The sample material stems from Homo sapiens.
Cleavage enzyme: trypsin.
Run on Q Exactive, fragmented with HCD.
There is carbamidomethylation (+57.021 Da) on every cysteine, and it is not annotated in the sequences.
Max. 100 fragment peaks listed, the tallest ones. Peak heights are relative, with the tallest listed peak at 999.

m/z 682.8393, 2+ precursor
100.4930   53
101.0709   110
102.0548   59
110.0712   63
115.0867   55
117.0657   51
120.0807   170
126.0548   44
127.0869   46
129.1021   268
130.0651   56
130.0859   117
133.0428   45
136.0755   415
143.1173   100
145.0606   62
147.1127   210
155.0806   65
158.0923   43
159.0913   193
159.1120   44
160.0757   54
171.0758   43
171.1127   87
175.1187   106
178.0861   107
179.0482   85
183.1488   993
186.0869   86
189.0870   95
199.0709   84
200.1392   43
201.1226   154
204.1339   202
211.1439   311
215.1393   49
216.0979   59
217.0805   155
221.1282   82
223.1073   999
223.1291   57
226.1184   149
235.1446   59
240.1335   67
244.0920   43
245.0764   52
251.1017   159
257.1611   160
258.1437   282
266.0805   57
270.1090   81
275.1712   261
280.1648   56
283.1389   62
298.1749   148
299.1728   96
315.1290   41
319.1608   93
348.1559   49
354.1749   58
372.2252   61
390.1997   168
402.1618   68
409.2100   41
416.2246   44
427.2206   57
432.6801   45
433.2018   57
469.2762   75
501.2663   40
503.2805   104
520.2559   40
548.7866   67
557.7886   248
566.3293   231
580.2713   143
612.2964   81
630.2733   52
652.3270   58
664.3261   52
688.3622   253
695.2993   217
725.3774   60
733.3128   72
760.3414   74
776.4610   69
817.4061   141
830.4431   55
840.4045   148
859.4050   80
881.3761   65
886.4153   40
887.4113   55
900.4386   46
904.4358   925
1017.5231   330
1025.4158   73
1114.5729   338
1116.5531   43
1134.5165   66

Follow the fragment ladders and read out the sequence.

Neutral precursor mass: 1363.664 Da, from m/z 682.8393 at charge 2+.

Reading the y ions from the C-terminus, with water plus a proton (19.018) as the start:
y1 147.1127: +128.0949 = K
y2 275.1712: +128.0585 = Q
y3 390.1997: +115.0285 = D
y4 503.2805: +113.0808 = L/I
y6 688.3622: +185.0817 = a mass that would fit A + N, or G + Q
y7 817.4061: +129.0439 = E
y8 904.4358: +87.0297 = S
y9 1017.5231: +113.0873 = L/I
y10 1114.5729: +97.0498 = P
From the end of the y ladder to the whole peptide (MH+): 250.10 = a mass that would fit S + Y

b series from the N-terminal end, starting value H+ (1.007):
b2 251.1017: +250.0944 = a mass that would fit S + Y
b3 348.1559: +97.0542 = P

From these steps alone: (250.0944 Da)PLSE(185.0817 Da)LDQK. I and L are not distinguished.

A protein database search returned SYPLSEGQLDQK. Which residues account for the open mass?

250.0944 = SY (calculated 250.095)
185.0817 = GQ (calculated 185.080)
The whole peptide comes to 1363.662 Da, against 1363.664 measured.

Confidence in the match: 0.99
Fragment matches:
101.0709 → imm(Q)
102.0548 → imm(E)
129.1021 → y1-H2O
130.0859 → y1-NH3
136.0755 → imm(Y)
147.1127 → y1
158.0923 → internal GQ-CO
183.1488 → internal PL-CO
186.0869 → internal GQ
189.0870 → internal SE-CO
199.0709 → internal SE-H2O
201.1226 → internal LS
211.1439 → internal PL
216.0979 → internal DQ-CO
217.0805 → internal SE
223.1073 → a2
244.0920 → internal DQ
251.1017 → b2
257.1611 → y2-H2O
258.1437 → y2-NH3
275.1712 → y2
280.1648 → internal PLS-H2O
298.1749 → internal PLS
299.1728 → internal GQL
315.1290 → internal EGQ
348.1559 → b3
390.1997 → y3
402.1618 → internal SEGQ
409.2100 → y7^2
427.2206 → internal PLSE
503.2805 → y4
548.7866 → y10-H2O^2
557.7886 → y10^2
612.2964 → internal PLSEGQ
688.3622 → y6
817.4061 → y7
886.4153 → y8-H2O
887.4113 → y8-NH3
904.4358 → y8
1017.5231 → y9
1114.5729 → y10